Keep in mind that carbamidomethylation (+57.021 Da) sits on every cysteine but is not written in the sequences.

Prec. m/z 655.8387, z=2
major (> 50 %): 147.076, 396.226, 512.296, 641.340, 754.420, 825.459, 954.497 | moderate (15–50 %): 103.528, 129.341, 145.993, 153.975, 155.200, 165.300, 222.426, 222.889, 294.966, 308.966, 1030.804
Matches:
1. AGVEEAIETVHR, probability 90%
Modifications: none; Calculated monoisotopic mass: 1309.6626 Da; Share of listed intensity explained: 39%; From protein: Small ribosomal subunit protein uS10 domain-containing protein (LOC112292201, A0A2K1JDZ4); Protein's organism: Physcomitrium patens; Order taken from the database: A1-E4, T9-R12
Marked peaks: 954.497 -> y8, 641.340 -> y5, 825.459 -> y7, 754.420 -> y6, 512.296 -> y4

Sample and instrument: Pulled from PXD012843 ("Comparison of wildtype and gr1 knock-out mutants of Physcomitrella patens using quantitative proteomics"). The sample was obtained from Physcomitrium patens. Experimental condition: material: protonema; treatment: low light; mixed genotypes: wild type background (plastid roGFP2 sensor line) and gr1 knockout. Digestion: trypsin. Spectra from Q Exactive, fragmentation method HCD.